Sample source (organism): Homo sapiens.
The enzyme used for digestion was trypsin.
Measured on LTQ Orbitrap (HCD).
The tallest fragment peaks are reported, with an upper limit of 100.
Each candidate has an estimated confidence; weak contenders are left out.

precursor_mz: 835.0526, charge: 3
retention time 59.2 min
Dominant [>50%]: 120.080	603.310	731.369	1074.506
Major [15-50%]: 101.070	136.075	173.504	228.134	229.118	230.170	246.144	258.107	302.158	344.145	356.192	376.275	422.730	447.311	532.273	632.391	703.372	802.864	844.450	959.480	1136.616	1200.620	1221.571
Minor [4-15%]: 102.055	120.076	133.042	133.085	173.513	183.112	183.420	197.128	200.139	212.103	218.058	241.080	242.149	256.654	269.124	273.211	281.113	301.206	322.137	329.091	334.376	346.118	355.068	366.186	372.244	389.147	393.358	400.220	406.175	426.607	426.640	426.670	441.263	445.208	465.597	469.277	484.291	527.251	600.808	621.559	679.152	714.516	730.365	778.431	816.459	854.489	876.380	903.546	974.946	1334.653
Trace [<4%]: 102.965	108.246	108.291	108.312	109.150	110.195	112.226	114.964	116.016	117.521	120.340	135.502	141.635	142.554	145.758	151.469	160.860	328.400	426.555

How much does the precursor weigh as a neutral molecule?
By the relation M = (m/z − 1.00728) × 3, M is 2502.136 Da.

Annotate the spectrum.
- y2, 246.144
- y3, 406.175
- b1, 301.206
- b2, 372.244
- b3, 532.273
- b4, 603.310
- b5, 731.369
- b6, 844.450
- b7, 959.480
- b8, 1074.506
- b9, 1221.571
- b10, 1334.653
- y2-H2O, 228.134
- y2-NH3, 229.118
- y3-NH3, 389.147
- a1, 273.211
- a5, 703.372
- a6, 816.459
- int. GC[Carbamidomethyl], 218.058
- int. QL, 242.149
- int. QE, 258.107
- int. YGT, 322.137
- int. LN[Deamidated]D, 344.145
- int. QGC[Carbamidomethyl], 346.118
- imm Q, 101.070
- imm E, 102.055
- imm F, 120.080
- imm C(cam), 133.042
- imm Y, 136.075
- tag ion, 230.170

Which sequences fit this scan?
[TMT6plex]-AAC[Carbamidomethyl]AQLN[Deamidated]DFLQEYGTQGC[Carbamidomethyl]QV
Certainty: 0.99

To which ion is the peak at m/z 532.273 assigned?
Peak m/z 532.273 -> b3: the first 3 residues (AAC), charge 1+.

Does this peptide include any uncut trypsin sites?
No, none.